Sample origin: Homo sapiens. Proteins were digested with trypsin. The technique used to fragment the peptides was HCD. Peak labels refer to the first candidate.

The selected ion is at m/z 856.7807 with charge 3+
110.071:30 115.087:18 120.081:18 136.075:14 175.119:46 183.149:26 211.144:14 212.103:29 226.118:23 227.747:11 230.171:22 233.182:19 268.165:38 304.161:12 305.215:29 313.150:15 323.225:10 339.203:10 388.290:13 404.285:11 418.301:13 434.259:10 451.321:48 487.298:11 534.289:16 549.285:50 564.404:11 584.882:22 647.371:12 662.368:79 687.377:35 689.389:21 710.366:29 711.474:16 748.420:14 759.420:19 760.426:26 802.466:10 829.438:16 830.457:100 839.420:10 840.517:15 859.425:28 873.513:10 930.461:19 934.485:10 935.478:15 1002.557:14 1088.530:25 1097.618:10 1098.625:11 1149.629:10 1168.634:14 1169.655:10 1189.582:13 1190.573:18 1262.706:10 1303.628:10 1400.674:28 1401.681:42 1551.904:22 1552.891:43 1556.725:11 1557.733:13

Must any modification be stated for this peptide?
Yes: a TMTpro tag on the N-terminus.

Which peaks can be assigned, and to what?
- y1 +R, 175.119
- y4 +QAL, 487.298
- y6 +AE, 687.377
- y8 +GD, 859.425
- y9 +A, 930.461
- y11 +GT, 1088.530
- y12 +T, 1189.582
- y13 +N, 1303.628
- y14 +P, 1400.674
- b1 +(tmtpro)-E, 434.259
- b2 +D, 549.285
- b3 +L, 662.368
- b4 +P, 759.420
- b5 +A, 830.457
- b8 +PLG, 1097.618
- a5, 802.466
- internal GAP, 226.118
- internal PLG, 268.165
- internal PNT, 313.150
- internal APLG, 339.203
- intact tag, 305.215
- b8 isotope, 1098.625
- y14 isotope, 1401.681

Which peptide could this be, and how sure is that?
(tmtpro)-EDLPAPLGAPNTGTAGDAEQALR
Estimated confidence: 99%
Likely also present: (tmtpro)-GQAQAIEFLK(tmtpro), charge 2, m/z 857.01; its peaks: y1 451.321, y2 564.404, b4 689.389, y3 711.474, b5 760.426, y4 840.517, b6 873.513, b7 1002.557, b8 1149.629, b9 1262.706